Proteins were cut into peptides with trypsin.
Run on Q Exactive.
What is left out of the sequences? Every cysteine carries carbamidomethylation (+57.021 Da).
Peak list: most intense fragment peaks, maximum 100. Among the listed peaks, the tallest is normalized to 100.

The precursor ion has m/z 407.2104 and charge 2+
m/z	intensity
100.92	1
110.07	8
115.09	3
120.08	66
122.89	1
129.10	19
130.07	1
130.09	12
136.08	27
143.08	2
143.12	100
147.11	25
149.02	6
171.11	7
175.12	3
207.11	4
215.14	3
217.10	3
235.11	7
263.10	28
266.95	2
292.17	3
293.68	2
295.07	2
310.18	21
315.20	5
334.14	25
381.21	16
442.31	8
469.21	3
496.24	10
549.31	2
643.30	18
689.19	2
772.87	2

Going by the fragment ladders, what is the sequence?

The neutral mass of the precursor (m/z 407.2104, 2+) is 812.406 Da.

y series from the C-terminal end, starting value H2O + H+ (19.018):
y1 147.11: +128.09 = K
y2 310.18: +163.07 = Y
y3 381.21: +71.03 = A
y4 496.24: +115.03 = D
y5 643.30: +147.06 = F
Mass difference, last y ion to MH+: 170.11 = a mass that would fit A + V, or G + L/I

The steps fix [170.11]FDAYK, where a mass stands for residues that they leave open.

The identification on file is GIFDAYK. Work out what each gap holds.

170.11 Da is GI, whose residues add up to 170.106.
Its calculated mass is 812.407 Da, and the precursor gives 812.406.

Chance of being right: 99%
Peak assignments:
a2: 143.12
immonium F: 120.08
int FD: 263.10
immonium Y: 136.08
y1: 147.11
int FDA: 334.14
y2: 310.18
y1-H2O: 129.10
y5: 643.30
y3: 381.21
y1-NH3: 130.09
y4: 496.24
b2: 171.11
int AY: 235.11
int AY-CO: 207.11
y2-H2O: 292.17